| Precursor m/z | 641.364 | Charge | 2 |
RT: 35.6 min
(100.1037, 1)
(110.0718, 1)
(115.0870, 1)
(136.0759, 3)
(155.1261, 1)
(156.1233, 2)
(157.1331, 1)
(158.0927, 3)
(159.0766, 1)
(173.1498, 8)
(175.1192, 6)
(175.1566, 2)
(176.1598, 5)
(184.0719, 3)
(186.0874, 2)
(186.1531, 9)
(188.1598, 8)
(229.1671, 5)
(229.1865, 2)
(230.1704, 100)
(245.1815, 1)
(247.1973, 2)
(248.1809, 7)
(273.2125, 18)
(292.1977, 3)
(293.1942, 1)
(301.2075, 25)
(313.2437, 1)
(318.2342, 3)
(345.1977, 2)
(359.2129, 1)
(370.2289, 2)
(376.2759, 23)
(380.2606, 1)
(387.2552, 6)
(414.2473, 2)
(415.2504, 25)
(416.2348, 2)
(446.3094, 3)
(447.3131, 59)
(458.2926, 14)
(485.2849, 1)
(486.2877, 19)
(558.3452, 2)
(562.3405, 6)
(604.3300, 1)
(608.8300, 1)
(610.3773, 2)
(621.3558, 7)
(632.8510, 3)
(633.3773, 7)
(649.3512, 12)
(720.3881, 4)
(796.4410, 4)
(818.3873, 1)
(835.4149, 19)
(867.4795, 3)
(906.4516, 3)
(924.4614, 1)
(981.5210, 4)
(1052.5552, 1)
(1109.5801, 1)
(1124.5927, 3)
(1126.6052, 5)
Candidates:
* (+229.16)-ANAYADAK(+229.16), probability 99%
Elemental formula: C51[13C]8H94N12[15N]2O17
Calculated mass: 1280.7130 Da
Share of listed intensity explained: 77%
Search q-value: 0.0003
Order taken from the database: none
Assignments:
ion	m/z
y1	376.28
y2	447.31
y3	562.34
y4	633.38
y5	796.44
y6	867.48
y7	981.52
b1	301.21
b2	415.25
b3	486.29
b4	649.35
b5	720.39
b6	835.41
b7	906.45
b6-NH3	818.39
a1	273.21
a2	387.26
a3	458.29
a4	621.36
precursor-NH3++	632.85
int NA-CO	158.09
int NA	186.09
imm(Y)	136.08
tag ion	230.17

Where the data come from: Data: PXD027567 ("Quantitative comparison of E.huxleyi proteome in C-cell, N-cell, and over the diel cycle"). Sample origin: Emiliania huxleyi. The proteins had been digested by trypsin. How were the spectra acquired? On Q Exactive HF, using HCD.